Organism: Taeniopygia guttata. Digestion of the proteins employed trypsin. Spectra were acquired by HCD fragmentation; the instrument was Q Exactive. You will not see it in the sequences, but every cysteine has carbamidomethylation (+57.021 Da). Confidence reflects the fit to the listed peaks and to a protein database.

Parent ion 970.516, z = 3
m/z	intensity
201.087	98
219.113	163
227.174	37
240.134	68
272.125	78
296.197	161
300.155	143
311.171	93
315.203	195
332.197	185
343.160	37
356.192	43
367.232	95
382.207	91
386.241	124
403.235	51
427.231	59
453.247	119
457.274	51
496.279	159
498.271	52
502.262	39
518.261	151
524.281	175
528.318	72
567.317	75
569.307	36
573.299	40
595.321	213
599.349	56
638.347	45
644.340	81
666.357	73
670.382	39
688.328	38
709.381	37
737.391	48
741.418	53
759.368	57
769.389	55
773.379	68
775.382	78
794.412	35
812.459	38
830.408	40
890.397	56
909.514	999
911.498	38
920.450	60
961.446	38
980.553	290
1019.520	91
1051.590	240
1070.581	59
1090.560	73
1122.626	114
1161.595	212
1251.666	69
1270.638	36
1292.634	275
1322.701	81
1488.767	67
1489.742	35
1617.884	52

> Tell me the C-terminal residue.
Lysine (K)

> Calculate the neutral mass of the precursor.
A neutral mass of 2908.526 Da follows from (m/z − 1.00728) × 3.

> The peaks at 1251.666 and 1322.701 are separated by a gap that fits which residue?
Delta = 71.035; match: alanine (A) (residue mass 71.037).

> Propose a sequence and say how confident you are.
AFLADPSAFVAAMPVVAEAAAPAAAAAAAPAK
P(correct): 0.99

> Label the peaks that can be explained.
  201.09 internal AE
  219.11 b2+
  240.13 internal AAP
  272.13 internal AEA
  296.20 internal PVV
  300.16 internal LAD
  311.17 internal AAAP
  315.20 y3+
  332.20 b3+
  343.16 internal AEAA
  367.23 internal PVVA
  382.21 internal PAAAA
  386.24 y4+
  403.24 b4+
  453.25 internal PAAAAA
  457.27 y5+
  496.28 internal PVVAE
  518.26 b5+
  528.32 y6+
  567.32 internal PVVAEA
  573.30 internal PSAFVA
  599.35 y7+
  670.38 y8+
  741.42 y9+
  773.38 b8+
  812.46 y10+
  909.51 y11+
  920.45 b9+
  980.55 y12+
  1019.52 b10+
  1051.59 y13+
  1090.56 b11+
  1122.63 y14+
  1161.60 b12+
  1251.67 y15+
  1292.63 b13+
  1322.70 y16+
  1488.77 b15+
  1617.88 y19+